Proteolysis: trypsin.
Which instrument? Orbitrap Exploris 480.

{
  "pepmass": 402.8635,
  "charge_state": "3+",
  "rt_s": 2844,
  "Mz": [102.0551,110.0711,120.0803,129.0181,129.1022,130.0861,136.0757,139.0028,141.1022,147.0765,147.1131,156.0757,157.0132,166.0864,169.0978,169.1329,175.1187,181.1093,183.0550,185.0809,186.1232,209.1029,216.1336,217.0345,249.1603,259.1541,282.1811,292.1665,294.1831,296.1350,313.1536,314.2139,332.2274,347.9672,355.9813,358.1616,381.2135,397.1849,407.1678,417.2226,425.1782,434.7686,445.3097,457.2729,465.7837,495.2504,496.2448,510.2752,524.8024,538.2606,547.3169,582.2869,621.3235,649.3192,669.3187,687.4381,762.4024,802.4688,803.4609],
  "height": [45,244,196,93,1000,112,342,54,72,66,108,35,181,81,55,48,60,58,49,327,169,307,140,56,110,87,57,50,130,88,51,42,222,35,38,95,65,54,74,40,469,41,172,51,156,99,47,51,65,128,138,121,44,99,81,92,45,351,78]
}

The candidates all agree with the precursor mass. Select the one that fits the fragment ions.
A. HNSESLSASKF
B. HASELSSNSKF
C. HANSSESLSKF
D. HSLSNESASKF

The answer is B.

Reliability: 0.99
Fragment assignments: y(1) 166.0864; y(2) 294.1831; y(3) 381.2135; y(4) 495.2504; y(5) 582.2869; y(6) 669.3187; b(2) 209.1029; b(3) 296.1350; b(4) 425.1782; b(5) 538.2606; b(6)^2 313.1536; b(4)-18 407.1678; a(2) 181.1093; parent-17^3 397.1849; immonium E 102.0551; immonium H 110.0711; immonium F 120.0803